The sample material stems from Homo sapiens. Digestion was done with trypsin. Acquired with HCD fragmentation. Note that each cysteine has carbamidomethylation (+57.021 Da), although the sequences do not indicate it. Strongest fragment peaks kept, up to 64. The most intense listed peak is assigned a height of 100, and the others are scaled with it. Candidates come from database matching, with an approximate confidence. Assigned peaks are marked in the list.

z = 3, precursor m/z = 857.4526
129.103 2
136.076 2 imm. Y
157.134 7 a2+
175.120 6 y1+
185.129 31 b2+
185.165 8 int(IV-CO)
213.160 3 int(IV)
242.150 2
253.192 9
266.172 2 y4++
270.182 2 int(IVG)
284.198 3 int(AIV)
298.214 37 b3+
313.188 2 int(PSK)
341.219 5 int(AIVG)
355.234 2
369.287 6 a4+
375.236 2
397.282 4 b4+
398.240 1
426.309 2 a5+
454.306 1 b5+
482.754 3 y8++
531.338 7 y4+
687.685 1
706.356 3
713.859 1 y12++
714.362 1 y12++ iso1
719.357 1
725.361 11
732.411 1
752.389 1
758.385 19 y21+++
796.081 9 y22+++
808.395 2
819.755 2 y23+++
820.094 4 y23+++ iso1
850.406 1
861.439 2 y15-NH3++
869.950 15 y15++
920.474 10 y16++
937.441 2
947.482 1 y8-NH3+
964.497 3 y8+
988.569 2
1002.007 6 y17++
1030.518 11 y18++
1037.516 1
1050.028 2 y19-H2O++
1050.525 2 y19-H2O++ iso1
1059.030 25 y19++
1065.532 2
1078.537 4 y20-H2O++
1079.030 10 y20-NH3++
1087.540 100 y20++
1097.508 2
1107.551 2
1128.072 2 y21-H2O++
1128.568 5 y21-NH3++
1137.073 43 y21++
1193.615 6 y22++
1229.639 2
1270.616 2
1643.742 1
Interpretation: LAIVGGGYTPSKYAVEGFNDSLRR
Reliability: 99%
Modified residues: none
Molecular formula: C115H180N32O35
Calculated mass: 2569.3289 Da
Share of listed intensity explained: 88%
Protein match: Dehydrogenase/reductase SDR family member 9 (DHRS9, Q9BPW9)
Residues: 169-192
Measured neutral mass: 2569.336 Da